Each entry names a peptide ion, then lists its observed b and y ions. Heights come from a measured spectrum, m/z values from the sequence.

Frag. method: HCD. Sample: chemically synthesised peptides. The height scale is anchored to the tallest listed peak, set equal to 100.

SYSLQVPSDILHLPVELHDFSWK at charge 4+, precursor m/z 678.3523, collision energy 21
251.103 19 b2
338.135 10 b3
451.219 3 b4
466.735 2 y7^2+
579.277 4 b5
629.317 2 y10^2+
678.346 100 b6
711.377 31 y18^3+
754.064 18 y19^3+
754.388 23 y12^2+
791.758 7 y20^3+
820.769 27 y21^3+
1017.028 28 y17^2+
1066.562 5 y18^2+
1130.592 2 y19^2+

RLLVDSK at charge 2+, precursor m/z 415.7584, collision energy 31
147.113 16 y1
234.145 53 y2
270.192 3 b2
349.172 5 y3
383.277 9 b3
482.345 12 b4
597.372 100 b5
684.404 10 b6

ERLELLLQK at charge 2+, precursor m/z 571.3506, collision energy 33
147.113 25 y1
275.171 16 y2
286.151 3 b2
321.184 2 b5^2+
377.727 4 b6^2+
388.255 11 y3
399.235 1 b3
434.269 2 b7^2+
501.340 3 y4
506.829 6 y8^2+
528.278 15 b4
614.424 2 y5
641.362 41 b5
743.466 2 y6
754.446 100 b6
856.550 2 y7
867.530 89 b7
995.588 32 b8
1012.651 2 y8